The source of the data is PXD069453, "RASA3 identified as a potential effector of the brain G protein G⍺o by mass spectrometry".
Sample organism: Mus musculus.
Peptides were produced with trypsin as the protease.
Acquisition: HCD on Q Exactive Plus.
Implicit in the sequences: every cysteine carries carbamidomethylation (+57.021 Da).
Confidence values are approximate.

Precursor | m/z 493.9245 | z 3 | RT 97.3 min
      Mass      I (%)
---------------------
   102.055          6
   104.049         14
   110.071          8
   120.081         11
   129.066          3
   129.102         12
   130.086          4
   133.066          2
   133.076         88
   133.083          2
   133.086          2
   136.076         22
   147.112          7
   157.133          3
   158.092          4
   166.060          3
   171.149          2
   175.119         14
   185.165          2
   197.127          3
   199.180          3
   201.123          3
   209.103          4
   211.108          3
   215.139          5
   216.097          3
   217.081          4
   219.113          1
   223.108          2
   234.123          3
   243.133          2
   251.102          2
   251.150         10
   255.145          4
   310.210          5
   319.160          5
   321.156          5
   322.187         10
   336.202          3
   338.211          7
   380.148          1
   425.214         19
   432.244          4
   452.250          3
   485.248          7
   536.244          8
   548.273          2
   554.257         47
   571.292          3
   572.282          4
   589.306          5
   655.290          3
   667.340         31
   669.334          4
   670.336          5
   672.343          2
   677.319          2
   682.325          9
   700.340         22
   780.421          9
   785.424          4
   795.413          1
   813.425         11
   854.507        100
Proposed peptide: IHAYSQLLESYR (99%)
PTMs: none
Theoretical neutral mass: 1478.7518 Da
Precursor error: -0.1 ppm
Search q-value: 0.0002
Protein: 26S proteasome non-ATPase regulatory subunit 6 (Psmd6, Q99JI4)
Protein's organism: Mus musculus
Matched peaks: [(102.06, "immonium E"), (110.07, "immonium H"), (136.08, "immonium Y"), (158.09, "y1-NH3+"), (175.12, "y1+"), (209.10, "internal HA"), (215.14, "internal LE-CO"), (216.10, "internal SQ"), (217.08, "internal ES"), (223.11, "internal YS-CO"), (234.12, "b4-H2O++"), (243.13, "internal LE"), (251.10, "internal YS"), (251.15, "b2+"), (321.16, "y2-NH3+"), (322.19, "b3+"), (425.21, "y3+"), (485.25, "b4+"), (536.24, "y4-H2O+"), (554.26, "y4+"), (572.28, "b5+"), (667.34, "y5+"), (672.34, "a6+"), (682.33, "b6-H2O+"), (700.34, "b6+"), (780.42, "y6+"), (785.42, "a7+"), (795.41, "b7-H2O+"), (813.43, "b7+")]
Probably mixed in: VVHAFDMEDLGDK/3 at m/z 492.57, with y1+ 147.11, y3+ 319.16, b3+ 336.20, y4+ 432.24, b6+ 669.33